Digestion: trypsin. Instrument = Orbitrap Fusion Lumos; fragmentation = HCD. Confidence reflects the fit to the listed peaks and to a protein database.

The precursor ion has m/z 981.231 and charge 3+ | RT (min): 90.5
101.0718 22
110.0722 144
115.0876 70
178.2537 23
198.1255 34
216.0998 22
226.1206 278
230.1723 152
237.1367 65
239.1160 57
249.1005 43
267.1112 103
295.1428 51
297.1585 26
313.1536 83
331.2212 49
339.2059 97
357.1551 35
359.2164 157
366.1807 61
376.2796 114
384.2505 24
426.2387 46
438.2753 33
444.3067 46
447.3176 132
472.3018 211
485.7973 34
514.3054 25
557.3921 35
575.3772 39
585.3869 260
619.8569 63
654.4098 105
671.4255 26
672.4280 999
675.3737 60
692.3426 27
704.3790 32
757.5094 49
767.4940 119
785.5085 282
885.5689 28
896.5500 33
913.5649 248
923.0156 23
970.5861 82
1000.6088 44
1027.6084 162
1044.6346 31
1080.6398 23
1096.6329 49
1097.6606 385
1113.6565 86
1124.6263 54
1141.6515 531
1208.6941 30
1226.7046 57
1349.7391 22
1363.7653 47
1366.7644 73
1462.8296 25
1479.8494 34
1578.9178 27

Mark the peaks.
y1 +K[+229.1629]	376.2796
y2 +A	447.3176
y3 +Q	575.3772
y4 +P	672.4280
y7 +SQL	1000.6088
y8 +P	1097.6606
y9 +E	1226.7046
y10 +H	1363.7653
y11 +V	1462.8296
b1 +[+229.1629]-E	359.2164
b2 +L	472.3018
b3 +I	585.3869
b5 +SI	785.5085
b6 +Q	913.5649
b7 +G	970.5861
b8 +G	1027.6084
b9 +N	1141.6515
b11 +PQ	1366.7644
b12 +I	1479.8494
b13 +V	1578.9178
b15^2+ +HE	923.0156
y6-17	896.5500
y8-17	1080.6398
y9-18	1208.6941
b4-18	654.4098
b5-18	767.4940
b9-17	1124.6263
b11-17	1349.7391
a1	331.2212
a2	444.3067
a3	557.3921
a5	757.5094
a6	885.5689
a9	1113.6565
PQ-28 internal	198.1255
SQ internal	216.0998
PQ internal	226.1206
VH internal	237.1367
HE-28 internal	239.1160
HE-18 internal	249.1005
HE internal	267.1112
PSQ-18 internal	295.1428
PQA internal	297.1585
PSQ internal	313.1536
PQI internal	339.2059
QGGN internal	357.1551
VHE internal	366.1807
PSQL internal	426.2387
PQIV internal	438.2753
PQIVHE internal	704.3790
immonium Q	101.0718
immonium H	110.0722
tag ion	230.1723

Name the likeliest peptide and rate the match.
- [+229.1629]-ELISIQGGNPQIVHEPSQLPQAK[+229.1629] (very strong)

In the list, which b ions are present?
b1, b2, b3, b5, b6, b7, b8, b9, b11, b12, b13 and b15.

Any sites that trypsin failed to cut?
The peptide contains none.